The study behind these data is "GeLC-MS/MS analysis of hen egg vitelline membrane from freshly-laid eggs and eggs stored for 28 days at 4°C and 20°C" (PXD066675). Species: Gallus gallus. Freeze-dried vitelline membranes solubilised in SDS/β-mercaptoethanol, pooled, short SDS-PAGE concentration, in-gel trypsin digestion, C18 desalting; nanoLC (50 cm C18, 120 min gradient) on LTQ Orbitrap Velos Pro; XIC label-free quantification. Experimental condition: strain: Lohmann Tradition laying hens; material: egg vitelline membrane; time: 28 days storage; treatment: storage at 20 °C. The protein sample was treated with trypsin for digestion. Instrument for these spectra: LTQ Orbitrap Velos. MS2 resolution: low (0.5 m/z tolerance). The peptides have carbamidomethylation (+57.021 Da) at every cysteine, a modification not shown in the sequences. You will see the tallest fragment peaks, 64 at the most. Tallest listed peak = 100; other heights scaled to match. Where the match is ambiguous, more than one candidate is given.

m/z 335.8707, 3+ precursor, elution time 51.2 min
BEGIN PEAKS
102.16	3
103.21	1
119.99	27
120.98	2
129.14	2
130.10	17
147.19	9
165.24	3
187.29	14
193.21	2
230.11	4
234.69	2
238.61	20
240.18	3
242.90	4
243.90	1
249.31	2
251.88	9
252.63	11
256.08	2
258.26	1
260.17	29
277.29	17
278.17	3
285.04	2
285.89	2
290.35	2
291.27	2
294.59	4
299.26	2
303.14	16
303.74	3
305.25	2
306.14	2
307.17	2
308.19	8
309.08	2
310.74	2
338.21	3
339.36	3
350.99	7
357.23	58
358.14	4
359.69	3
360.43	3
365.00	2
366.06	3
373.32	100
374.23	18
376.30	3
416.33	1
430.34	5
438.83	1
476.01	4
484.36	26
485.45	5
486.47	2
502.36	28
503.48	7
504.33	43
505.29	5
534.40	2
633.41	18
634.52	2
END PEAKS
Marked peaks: y1 +K 147.19 | y2 +L 260.17 | y3 +L 373.32 | y3^2 187.29 | y4 +E 502.36 | y4^2 251.88 | b3 +KEV 357.23 | b4 +F 504.33 | b4^2 252.63 | b5 +E 633.41 | y1-H2O 129.14 | y4-H2O 484.36 | b2-H2O 240.18 | a2 230.11 | immonium F 119.99 | b3 iso1 358.14 | y3 iso1 374.23 | y4-H2O iso1 485.45 | y4 iso1 503.48 | b4 iso1 505.29 | b5 iso1 634.52
Rank 1: KEVFELLK
Conf.: 99%
Modified residues: none | Formula: C48H80N10O13 | Cleavages seen: 5 of 7 | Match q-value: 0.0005 | Precursor neutral mass: 1004.590 Da | Residues whose order the peaks leave open: K1-V3